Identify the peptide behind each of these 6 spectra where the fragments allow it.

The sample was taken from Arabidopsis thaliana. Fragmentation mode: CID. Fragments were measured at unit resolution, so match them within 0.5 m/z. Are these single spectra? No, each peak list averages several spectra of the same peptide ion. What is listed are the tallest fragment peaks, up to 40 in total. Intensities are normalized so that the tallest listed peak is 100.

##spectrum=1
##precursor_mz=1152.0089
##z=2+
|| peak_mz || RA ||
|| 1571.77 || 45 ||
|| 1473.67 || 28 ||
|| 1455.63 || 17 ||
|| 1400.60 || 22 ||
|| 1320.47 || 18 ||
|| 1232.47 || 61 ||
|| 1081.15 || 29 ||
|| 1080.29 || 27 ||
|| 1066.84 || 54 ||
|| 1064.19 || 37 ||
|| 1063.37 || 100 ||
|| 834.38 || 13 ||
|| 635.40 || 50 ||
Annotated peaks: no assignments
Interpretation: unassigned

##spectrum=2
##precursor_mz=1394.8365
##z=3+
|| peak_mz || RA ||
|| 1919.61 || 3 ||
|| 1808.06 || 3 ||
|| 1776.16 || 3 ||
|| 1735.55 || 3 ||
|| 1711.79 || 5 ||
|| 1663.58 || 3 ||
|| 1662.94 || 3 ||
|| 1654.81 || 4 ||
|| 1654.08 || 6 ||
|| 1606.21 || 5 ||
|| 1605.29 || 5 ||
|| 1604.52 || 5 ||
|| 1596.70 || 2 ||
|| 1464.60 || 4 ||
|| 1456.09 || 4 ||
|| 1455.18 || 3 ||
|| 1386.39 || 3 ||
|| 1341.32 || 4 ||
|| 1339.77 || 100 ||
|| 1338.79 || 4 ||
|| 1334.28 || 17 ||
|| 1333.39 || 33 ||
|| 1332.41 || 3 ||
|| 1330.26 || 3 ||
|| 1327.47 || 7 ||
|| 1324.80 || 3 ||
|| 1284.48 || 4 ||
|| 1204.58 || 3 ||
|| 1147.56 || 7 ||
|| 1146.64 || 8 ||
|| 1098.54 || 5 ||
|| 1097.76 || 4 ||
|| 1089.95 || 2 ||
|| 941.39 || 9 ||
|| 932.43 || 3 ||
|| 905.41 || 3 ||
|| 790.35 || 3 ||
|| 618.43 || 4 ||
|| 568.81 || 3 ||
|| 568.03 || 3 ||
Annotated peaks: y9++ at 568.03 | y10++ at 618.43 | y15++ at 941.39 | y18-H3PO4++ at 1097.76 | y18++ at 1146.64 | y21++ at 1333.39 | y23++ at 1455.18 | y26-H3PO4++ at 1604.52 | b30-H3PO4++ at 1808.06
Interpretation: GMDVDEDDS[+79.9663]DDDEEEDS[+79.9663]EDEEEEETPK[+42.0106]K[+42.0106]PEPINK, probability 30% or [+42.0106]-GMDVDEDDS[+79.9663]DDDEEEDSEDEEEEET[+79.9663]PK[+42.0106]KPEPINK, probability 20% or GMDVDEDDS[+79.9663]DDDEEEDS[+79.9663]EDEEEEETPK[+42.0106]KPEPINK[+42.0106], probability 15% or GMDVDEDDS[+79.9663]DDDEEEDS[+79.9663]EDEEEEETPKK[+42.0106]PEPINK[+42.0106], probability 10%
These differ only in where the modification sits.

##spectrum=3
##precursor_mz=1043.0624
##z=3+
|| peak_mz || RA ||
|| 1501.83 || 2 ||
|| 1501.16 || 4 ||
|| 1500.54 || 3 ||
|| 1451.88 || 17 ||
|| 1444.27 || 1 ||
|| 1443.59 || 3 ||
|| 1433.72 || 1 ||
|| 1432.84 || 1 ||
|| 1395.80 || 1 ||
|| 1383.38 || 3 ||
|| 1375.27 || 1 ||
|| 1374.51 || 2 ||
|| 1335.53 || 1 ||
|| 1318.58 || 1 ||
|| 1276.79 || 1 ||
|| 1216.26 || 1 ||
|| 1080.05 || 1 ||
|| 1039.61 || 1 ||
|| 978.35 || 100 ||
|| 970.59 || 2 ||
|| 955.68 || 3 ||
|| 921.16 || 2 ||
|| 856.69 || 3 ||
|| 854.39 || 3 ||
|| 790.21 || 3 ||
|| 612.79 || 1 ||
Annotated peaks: y13-H3PO4++ at 790.21 | y16-H3PO4++ at 955.68 | y23-H3PO4++ at 1383.38 | y24-H3PO4++ at 1451.88 | y24++ at 1500.54
Interpretation: [+28.0313]-VHDDDEDVS[+79.9663]SEDENETHNS[+79.9663]NAVYYK[+28.0313], probability 30% or [+28.0313]-VHDDDEDVS[+79.9663]S[+79.9663]EDENETHNSNAVYYK[+28.0313], probability 20% or [+28.0313]-VHDDDEDVSS[+79.9663]EDENETHNS[+79.9663]NAVYYK[+28.0313], probability 15% or [+28.0313]-VHDDDEDVS[+79.9663]SEDENET[+79.9663]HNSNAVYYK[+28.0313], probability 10%
These differ only in where the modification sits.

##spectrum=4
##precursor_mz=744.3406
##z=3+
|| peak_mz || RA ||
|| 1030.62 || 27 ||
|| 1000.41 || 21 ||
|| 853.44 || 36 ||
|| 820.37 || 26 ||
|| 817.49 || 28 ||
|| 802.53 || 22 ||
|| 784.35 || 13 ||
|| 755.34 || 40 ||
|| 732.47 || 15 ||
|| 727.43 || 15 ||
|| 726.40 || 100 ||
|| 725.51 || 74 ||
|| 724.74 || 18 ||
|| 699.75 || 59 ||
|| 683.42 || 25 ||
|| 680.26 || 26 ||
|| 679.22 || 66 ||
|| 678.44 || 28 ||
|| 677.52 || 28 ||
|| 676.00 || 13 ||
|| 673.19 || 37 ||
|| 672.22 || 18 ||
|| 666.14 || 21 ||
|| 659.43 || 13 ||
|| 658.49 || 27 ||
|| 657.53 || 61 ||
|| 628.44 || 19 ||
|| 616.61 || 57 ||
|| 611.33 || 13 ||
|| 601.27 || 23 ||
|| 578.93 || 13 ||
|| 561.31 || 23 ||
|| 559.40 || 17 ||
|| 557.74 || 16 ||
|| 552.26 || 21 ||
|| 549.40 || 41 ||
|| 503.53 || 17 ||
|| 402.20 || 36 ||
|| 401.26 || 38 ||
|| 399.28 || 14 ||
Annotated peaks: b4 at 549.40 | y11-H3PO4++ at 552.26 | y10++ at 557.74 | b10++ at 559.40 | b11-H2O++ at 578.93 | y11++ at 601.27 | y5-H2O at 611.33 | b12++ at 616.61 | b5-H2O at 628.44 | y13-H3PO4++ or y12++ at 657.53 | y7-H3PO4 at 755.34 | b16-H3PO4++ at 817.49 | b7 at 820.37 | y7 at 853.44 | y8 at 1000.41 | b9 at 1030.62
Interpretation: [+28.0313]-LFLFPSSPISGGFGS[+79.9663]EGS[+79.9663]TK[+28.0313], probability 40% or [+28.0313]-LFLFPSSPISGGFGS[+79.9663]EGST[+79.9663]K[+28.0313], probability 30% or [+28.0313]-LFLFPSSPISGGFGSEGS[+79.9663]T[+79.9663]K[+28.0313], probability 15%
These differ only in where the modification sits.

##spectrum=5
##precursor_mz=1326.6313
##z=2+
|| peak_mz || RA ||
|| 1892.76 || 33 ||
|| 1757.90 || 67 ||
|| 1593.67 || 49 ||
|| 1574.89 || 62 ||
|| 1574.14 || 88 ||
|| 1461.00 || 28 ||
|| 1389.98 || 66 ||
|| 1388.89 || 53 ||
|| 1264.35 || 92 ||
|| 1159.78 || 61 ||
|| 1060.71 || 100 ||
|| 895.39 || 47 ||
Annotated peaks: b8 at 895.39 | y9 at 1060.71 | y10 at 1159.78 | y12 at 1388.89 | y14 at 1574.14 | b15-H2O at 1574.89 | y16 at 1757.90 | b18 at 1892.76
Interpretation: [+28.0313]-AGDST[+79.9663]PEELANATQVQGDYLPIVR, probability 65% or [+28.0313]-AGDS[+79.9663]TPEELANATQVQGDYLPIVR, probability 25%
These differ only in where the modification sits.

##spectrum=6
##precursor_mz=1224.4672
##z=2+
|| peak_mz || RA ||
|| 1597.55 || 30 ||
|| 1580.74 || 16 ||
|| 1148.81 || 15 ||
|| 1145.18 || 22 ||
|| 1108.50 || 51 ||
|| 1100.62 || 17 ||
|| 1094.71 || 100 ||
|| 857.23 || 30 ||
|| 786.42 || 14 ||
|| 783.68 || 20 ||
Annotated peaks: b6 at 783.68 | y7 at 786.42 | y8 at 857.23
Interpretation: [+42.0106]-K[+28.0313]VEEVKDES[+79.9663]S[+79.9663]DDAGM[+15.9949]MGLFD, probability 15% or [+42.0106]-KVEEVK[+28.0313]DES[+79.9663]S[+79.9663]DDAGMM[+15.9949]GLFD, probability 15% or [+42.0106]-K[+28.0313]VEEVKDES[+79.9663]S[+79.9663]DDAGMM[+15.9949]GLFD, probability 15% or K[+28.0313]VEEVK[+42.0106]DES[+79.9663]S[+79.9663]DDAGMM[+15.9949]GLFD, probability 5%
These differ only in where the modification sits.